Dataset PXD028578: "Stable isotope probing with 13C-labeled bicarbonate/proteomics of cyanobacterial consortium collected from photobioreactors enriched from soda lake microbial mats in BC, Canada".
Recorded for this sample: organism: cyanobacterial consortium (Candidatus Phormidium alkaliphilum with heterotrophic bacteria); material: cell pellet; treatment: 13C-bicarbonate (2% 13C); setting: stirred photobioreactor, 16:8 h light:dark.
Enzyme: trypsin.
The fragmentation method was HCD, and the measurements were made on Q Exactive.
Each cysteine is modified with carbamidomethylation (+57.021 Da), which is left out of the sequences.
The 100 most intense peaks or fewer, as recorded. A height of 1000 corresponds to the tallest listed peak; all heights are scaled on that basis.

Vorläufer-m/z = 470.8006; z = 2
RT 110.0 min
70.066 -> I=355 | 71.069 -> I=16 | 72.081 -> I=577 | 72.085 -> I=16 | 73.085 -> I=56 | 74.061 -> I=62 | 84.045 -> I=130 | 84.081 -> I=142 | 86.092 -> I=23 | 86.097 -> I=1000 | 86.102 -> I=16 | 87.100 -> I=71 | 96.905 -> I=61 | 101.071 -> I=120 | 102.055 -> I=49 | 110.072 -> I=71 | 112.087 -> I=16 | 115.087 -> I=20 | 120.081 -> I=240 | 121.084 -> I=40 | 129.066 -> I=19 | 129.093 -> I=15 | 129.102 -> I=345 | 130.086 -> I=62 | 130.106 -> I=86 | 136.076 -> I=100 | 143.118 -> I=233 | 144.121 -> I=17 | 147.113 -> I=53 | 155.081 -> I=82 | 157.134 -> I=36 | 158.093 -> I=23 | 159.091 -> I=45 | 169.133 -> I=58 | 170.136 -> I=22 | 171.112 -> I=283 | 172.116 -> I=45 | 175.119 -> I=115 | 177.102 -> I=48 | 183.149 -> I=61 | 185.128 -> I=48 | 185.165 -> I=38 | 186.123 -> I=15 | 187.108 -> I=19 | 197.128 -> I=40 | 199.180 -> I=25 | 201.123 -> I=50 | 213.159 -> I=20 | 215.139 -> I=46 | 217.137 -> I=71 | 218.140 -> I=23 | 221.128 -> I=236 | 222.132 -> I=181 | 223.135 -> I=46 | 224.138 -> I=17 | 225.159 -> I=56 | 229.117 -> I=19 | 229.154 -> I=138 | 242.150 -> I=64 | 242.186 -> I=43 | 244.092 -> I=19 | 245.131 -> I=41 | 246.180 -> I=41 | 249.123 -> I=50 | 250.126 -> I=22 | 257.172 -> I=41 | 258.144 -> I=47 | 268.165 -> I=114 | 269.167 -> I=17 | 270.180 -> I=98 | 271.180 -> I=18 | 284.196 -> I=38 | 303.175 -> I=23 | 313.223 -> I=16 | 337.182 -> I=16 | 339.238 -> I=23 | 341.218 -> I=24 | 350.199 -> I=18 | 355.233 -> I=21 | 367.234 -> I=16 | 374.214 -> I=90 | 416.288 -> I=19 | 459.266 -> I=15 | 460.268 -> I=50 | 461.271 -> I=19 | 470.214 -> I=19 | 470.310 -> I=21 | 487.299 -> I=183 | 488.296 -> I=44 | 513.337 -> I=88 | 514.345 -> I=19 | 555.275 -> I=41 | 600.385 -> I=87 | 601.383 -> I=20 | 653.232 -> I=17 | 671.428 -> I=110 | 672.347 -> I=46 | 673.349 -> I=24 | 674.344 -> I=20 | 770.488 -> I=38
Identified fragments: Imm-L/I (86.097) | Imm-V (72.081) | b(2) (171.112) | a(2) (143.118) | y(5) (487.299) | int(AG-CO) (101.071) | y(1) (175.119) | b(3) (270.180) | y(4) (374.214) | y(6) (600.385) | Imm-L/I isotope (87.100) | int(AVA) (242.150) | Imm-V isotope (73.085) | int(AI) (185.128) | b(2) isotope (172.116) | a(3) (242.186) | int(VAI) (284.196) | y(8) (770.488) | int(AI-CO) (157.134) | b(4) (341.218) | y(1)-NH3 (158.093) | y(3) (303.175) | int(AVAI) (355.233) | y(6) isotope (601.383) | int(AG) (129.066) | a(2) isotope (144.121) | a(4) (313.223) | Imm-R-NH3 (112.087)
Putative peptide: VAVAILAAGR
Posterior probability: 0.99
Mods: none; Molecular formula: C42H77N13O11; Calculated monoisotopic mass: 939.5866 Da; Mass error: +0.1 ppm; Bonds covered: 7 of 9; Neutral mass: 939.587 Da; Residues whose order the peaks leave open: V1-A2, A8-G9